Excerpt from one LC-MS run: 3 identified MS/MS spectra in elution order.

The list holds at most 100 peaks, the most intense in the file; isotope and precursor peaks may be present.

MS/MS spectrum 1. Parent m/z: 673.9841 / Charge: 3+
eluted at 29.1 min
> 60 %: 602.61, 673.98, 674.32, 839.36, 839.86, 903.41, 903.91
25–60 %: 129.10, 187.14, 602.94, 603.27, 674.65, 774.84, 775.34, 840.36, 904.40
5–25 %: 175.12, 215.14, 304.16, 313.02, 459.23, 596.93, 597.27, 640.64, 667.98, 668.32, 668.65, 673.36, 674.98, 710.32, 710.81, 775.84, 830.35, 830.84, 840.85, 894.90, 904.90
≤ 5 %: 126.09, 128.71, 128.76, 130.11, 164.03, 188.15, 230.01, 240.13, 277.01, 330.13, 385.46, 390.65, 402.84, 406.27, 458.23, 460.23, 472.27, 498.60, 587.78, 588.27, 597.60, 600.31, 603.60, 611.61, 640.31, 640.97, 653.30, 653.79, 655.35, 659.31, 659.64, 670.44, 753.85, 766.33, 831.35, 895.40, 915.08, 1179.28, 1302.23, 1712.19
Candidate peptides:
1. TLKEENMQQAREEEER | 99%
Taxon: Homo sapiens
Ions assigned: 175.12 is y1 +R, 304.16 is y2 +E, 587.78 is y9++, 653.30 is y10++ +M, 710.32 is y11++ +N, 774.84 is y12++ +E, 839.36 is y13++ +E, 903.41 is y14++ +K, 602.61 is y14+++, 640.31 is y15+++ +L, 215.14 is b2 +TL, 472.27 is b4 +KE, 830.84 is y13-NH3++, 894.90 is y14-NH3++, 187.14 is a2, 667.98 is precursor-H2O+++, 673.98 is precursor+++, 188.15 is a2 M+1, 602.94 is y14+++ M+1, 603.27 is y14+++ M+2, 603.60 is y14+++ M+3, 653.79 is y10++ M+1, 668.32 is precursor-H2O+++ M+1, 668.65 is precursor-H2O+++ M+2, 674.32 is precursor+++ M+1, 674.65 is precursor+++ M+2, 674.98 is precursor+++ M+3, 710.81 is y11++ M+1, 775.34 is y12++ M+1, 775.84 is y12++ M+2, 831.35 is y13-NH3++ M+1, 839.86 is y13++ M+1, 840.36 is y13++ M+2, 840.85 is y13++ M+3, 895.40 is y14-NH3++ M+1, 903.91 is y14++ M+1, 904.40 is y14++ M+2, 904.90 is y14++ M+3

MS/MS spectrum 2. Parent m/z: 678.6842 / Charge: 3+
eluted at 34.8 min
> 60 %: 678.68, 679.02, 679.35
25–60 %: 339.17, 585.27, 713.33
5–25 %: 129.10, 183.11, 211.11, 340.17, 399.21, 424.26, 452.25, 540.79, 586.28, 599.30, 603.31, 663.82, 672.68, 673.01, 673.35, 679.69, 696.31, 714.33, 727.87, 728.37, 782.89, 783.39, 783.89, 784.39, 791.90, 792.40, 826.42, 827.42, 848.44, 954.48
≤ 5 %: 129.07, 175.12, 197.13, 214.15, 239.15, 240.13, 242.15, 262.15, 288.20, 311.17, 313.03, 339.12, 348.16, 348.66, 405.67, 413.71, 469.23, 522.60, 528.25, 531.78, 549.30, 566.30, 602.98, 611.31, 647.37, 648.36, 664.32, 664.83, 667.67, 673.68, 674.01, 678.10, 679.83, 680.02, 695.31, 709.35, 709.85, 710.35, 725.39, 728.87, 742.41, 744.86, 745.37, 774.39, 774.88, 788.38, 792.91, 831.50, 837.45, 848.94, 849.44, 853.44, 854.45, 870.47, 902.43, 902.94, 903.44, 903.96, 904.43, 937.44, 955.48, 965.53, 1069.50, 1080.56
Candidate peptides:
1. [-17.0265]-QVQIQKEKDQLQGEHSR | 99%
Taxon: Homo sapiens
Ions assigned: 175.12 is y1 +R, 262.15 is y2 +S, 399.21 is y3 +H, 528.25 is y4 +E, 585.27 is y5 +G, 713.33 is y6 +Q, 826.42 is y7 +L, 413.71 is y7++, 954.48 is y8 +Q, 1069.50 is y9 +D, 599.30 is y10++ +K, 663.82 is y11++ +E, 727.87 is y12++ +K, 791.90 is y13++ +Q, 848.44 is y14++ +I, 211.11 is b2 +[-17.0265]-QV, 339.17 is b3 +Q, 452.25 is b4 +I, 837.45 is b7 +QKE, 965.53 is b8 +K, 1080.56 is b9 +D, 540.79 is b9++, 725.39 is b12++ +QLQ, 695.31 is y6-H2O, 696.31 is y6-NH3, 348.16 is y6-H2O++, 348.66 is y6-NH3++, 937.44 is y8-NH3, 469.23 is y8-NH3++, 782.89 is y13-H2O++, 783.39 is y13-NH3++, 903.96 is y15-NH3++, 531.78 is b9-H2O++, 183.11 is a2, 311.17 is a3, 424.26 is a4, 672.68 is precursor-H2O+++, 673.01 is precursor-NH3+++, 678.68 is precursor+++, 214.15 is int. QI-CO, 242.15 is int. QI, 340.17 is b3 M+1, 586.28 is y5 M+1, 664.32 is y11++ M+1, 664.83 is y11++ M+2, 673.35 is precursor-NH3+++ M+1, 673.68 is precursor-NH3+++ M+2, 674.01 is precursor-NH3+++ M+3, 679.02 is precursor+++ M+1, 679.35 is precursor+++ M+2, 679.69 is precursor+++ M+3, 714.33 is y6 M+1, 728.37 is y12++ M+1, 728.87 is y12++ M+2, 783.89 is y13-NH3++ M+1, 784.39 is y13-NH3++ M+2, 792.40 is y13++ M+1, 792.91 is y13++ M+2, 827.42 is y7 M+1, 848.94 is y14++ M+1, 849.44 is y14++ M+2, 955.48 is y8 M+1

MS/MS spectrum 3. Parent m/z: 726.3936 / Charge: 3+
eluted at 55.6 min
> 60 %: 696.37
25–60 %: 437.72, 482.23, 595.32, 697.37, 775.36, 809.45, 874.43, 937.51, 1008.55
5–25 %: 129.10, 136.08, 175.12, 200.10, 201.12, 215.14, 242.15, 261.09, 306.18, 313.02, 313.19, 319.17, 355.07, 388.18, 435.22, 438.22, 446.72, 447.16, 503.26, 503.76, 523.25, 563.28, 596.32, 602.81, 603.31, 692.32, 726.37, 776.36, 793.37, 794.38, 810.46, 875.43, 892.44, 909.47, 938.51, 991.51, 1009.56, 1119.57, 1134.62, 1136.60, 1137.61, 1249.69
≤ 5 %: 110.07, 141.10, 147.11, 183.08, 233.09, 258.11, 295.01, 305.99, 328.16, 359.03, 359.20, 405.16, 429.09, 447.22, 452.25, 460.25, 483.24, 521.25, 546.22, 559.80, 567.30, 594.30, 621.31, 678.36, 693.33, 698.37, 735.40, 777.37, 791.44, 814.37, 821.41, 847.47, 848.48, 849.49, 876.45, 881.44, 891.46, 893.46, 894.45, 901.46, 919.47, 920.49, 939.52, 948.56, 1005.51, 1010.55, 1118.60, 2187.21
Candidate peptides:
1. VLKEQ[+0.9840]ETVLQAQLTLYSGR | 85%
2. other | 15%
Taxon: Homo sapiens
Ions assigned: 175.12 is y1 +R, 319.17 is y3 +SG, 482.23 is y4 +Y, 595.32 is y5 +L, 696.37 is y6 +T, 809.45 is y7 +L, 937.51 is y8 +Q, 1008.55 is y9 +A, 1136.60 is y10 +Q, 1249.69 is y11 +L, 678.36 is y6-H2O, 791.44 is y7-H2O, 920.49 is y8-NH3, 460.25 is y8-H2O++, 1118.60 is y10-H2O, 559.80 is y10-H2O++, 200.10 is int. QA, 201.12 is int. TV, 215.14 is int. LT, 242.15 is int. LQ, 313.19 is int. LQA, 328.16 is int. QAQ, 136.08 is imm. Y, 483.24 is y4 M+1, 596.32 is y5 M+1, 697.37 is y6 M+1, 698.37 is y6 M+2, 810.46 is y7 M+1, 938.51 is y8 M+1, 939.52 is y8 M+2, 1009.56 is y9 M+1, 1010.55 is y9 M+2

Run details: Species sampled: Homo sapiens. The digesting enzyme was trypsin. For these spectra the fragmentation method was HCD.